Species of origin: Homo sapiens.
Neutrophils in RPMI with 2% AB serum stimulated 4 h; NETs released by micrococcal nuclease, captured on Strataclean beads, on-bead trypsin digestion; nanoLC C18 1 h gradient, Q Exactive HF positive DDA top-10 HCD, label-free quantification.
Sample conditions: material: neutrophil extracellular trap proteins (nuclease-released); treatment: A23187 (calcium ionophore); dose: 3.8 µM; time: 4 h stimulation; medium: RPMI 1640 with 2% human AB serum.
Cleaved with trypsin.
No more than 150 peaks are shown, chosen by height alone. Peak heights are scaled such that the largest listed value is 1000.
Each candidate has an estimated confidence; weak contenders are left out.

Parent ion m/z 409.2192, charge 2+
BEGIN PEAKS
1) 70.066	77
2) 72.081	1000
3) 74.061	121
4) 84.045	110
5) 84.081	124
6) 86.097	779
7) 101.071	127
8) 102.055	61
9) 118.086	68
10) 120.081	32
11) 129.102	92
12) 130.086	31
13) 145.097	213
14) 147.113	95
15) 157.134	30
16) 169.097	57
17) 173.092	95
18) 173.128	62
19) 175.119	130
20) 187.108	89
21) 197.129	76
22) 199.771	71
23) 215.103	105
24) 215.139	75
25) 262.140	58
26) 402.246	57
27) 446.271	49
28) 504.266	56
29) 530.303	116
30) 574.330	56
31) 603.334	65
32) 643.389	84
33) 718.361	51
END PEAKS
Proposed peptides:
1. VDVIEDK (high, 90%)
Modifications: none; Formula: C35H60N8O14; Monoisotopic mass: 816.4229 Da; Mass error: +1.2 ppm; Intensity explained: 63%; Bond coverage: 5 of 6; Neutral mass: 816.424 Da
Peaks accounted for:
72.081,V immonium
84.045,E-18 immonium
84.081,K-17 immonium
86.097,L/I immonium
102.055,E immonium
129.102,y1-18
130.086,y1-17
147.113,y1
187.108,a2
215.103,b2
262.140,y2
504.266,y4
603.334,y5
718.361,y6